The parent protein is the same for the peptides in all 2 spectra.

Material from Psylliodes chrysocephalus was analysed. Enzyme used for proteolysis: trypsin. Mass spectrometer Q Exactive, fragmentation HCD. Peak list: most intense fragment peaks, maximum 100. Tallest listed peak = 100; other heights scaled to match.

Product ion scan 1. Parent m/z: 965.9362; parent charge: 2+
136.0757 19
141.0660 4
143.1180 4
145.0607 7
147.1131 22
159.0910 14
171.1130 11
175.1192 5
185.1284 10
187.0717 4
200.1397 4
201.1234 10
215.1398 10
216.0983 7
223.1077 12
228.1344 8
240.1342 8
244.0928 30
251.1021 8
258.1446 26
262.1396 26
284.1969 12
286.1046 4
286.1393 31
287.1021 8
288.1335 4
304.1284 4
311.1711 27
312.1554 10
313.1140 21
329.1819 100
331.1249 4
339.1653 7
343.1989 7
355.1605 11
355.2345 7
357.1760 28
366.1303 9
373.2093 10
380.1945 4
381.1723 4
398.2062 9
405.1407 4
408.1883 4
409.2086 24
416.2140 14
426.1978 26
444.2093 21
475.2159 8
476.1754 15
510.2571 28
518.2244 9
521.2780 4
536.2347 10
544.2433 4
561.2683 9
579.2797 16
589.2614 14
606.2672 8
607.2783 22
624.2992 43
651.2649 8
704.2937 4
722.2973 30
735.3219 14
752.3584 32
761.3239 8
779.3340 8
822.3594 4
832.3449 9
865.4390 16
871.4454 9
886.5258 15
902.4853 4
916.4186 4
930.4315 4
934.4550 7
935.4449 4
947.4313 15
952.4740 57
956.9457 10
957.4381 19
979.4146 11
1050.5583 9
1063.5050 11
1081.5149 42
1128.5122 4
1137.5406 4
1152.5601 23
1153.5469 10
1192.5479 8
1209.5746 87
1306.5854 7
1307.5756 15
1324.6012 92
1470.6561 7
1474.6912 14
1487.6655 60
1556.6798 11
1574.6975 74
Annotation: y1 147.1131, y2 262.1396, y3 409.2086, y4 510.2571, y5 624.2992, y6 752.3584, y7 865.4390, y8 952.4740, y9 1081.5149, y10 1152.5601, y11 1209.5746, y12 1324.6012, y13 1487.6655, y14 1574.6975, b2 187.0717, b3 244.0928, b4 357.1760, b5 444.2093, b6 607.2783, b7 722.2973, b13 1307.5756, y8-H2O 934.4550, y8-NH3 935.4449, y9-H2O 1063.5050, y11-NH3 1192.5479, y12-H2O 1306.5854, y14-H2O 1556.6798, b4-H2O 339.1653, b5-H2O 426.1978, b6-H2O 589.2614, b7-H2O 704.2937, b9-H2O 832.3449, a3 216.0983, a4 329.1819, a5 416.2140, a6 579.2797, GL-CO internal 143.1180, GL internal 171.1130, LS internal 201.1234, SY-CO internal 223.1077, GLS-H2O internal 240.1342, SY internal 251.1021, GLS internal 258.1446, N(deam)GL internal 286.1393, SYD internal 366.1303, immonium Y 136.0757
Possible sequences: {"AN(deam)GLSYDGAESLQNTFDK": "near certain"}

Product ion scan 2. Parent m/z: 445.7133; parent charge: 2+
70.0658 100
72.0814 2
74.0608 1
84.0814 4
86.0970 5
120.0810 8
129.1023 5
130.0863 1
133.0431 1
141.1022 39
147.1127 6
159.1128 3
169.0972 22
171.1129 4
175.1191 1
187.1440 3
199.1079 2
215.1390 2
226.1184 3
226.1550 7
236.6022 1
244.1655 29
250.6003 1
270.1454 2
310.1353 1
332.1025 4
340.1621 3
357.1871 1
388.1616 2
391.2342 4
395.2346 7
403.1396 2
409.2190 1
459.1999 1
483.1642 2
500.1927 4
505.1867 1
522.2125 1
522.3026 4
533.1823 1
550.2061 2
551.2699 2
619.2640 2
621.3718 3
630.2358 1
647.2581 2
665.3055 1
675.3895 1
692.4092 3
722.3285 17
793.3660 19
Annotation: y1 147.1127, y2 244.1655, y3 391.2342, y4 551.2699, y5 665.3055, y6 722.3285, y7 793.3660, b2 169.0972, b3 226.1184, b4 340.1621, b5 500.1927, b6 647.2581, y1-H2O 129.1023, y1-NH3 130.0863, y2-H2O 226.1550, b5-NH3 483.1642, b6-NH3 630.2358, a2 141.1022, a6 619.2640, GNC(cam) internal 332.1025, AGNC(cam) internal 403.1396, immonium P 70.0658, immonium K-NH3 84.0814, immonium F 120.0810, immonium C(cam) 133.0431
Possible sequences: {"PAGNC(cam)FPK": "near certain"}

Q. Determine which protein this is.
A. Uncharacterized protein (PSYICH_LOCUS6820, A0A9P0GC37).

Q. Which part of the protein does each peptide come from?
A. ANGLSYDGAESLQNTFDK (56-73), PAGNCFPK (190-197).

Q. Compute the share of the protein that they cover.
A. The protein has 229 residues and they cover 26 of them (11%).